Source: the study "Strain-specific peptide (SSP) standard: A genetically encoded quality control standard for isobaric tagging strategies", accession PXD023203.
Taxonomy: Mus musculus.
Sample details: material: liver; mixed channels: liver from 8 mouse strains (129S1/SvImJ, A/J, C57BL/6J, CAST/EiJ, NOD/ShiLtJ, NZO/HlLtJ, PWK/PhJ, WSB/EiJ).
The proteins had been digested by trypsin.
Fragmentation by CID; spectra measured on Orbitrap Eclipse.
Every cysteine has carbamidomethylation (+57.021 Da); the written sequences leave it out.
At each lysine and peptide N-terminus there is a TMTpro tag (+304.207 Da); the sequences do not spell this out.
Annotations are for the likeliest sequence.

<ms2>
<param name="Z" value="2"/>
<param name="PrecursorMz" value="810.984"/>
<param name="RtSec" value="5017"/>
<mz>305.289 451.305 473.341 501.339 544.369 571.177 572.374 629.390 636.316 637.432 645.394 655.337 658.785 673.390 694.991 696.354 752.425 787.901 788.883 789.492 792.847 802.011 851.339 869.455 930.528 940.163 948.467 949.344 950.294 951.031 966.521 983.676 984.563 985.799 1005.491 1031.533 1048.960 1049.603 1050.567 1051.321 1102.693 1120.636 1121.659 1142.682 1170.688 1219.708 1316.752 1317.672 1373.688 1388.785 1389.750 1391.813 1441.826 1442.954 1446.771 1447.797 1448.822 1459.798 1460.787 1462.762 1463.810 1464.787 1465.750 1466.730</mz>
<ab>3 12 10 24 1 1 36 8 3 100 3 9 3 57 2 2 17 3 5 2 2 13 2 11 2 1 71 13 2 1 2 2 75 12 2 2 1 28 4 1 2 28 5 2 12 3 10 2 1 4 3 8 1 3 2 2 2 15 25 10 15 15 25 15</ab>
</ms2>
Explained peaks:
y3 752.43
y6 1049.60
y7 1120.64
y8 1219.71
b2 501.34
b3 572.37
b7 984.56
y5-H2O 930.53
a2 473.34
a3 544.37
Interpretation: PVATPVDWK
Confidence: very high, 99%
Lower-ranked matches: none in contention
Chemical formula: C64[13C]14H123N13[15N]4O19 | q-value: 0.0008 | Observed mass: 1619.953 Da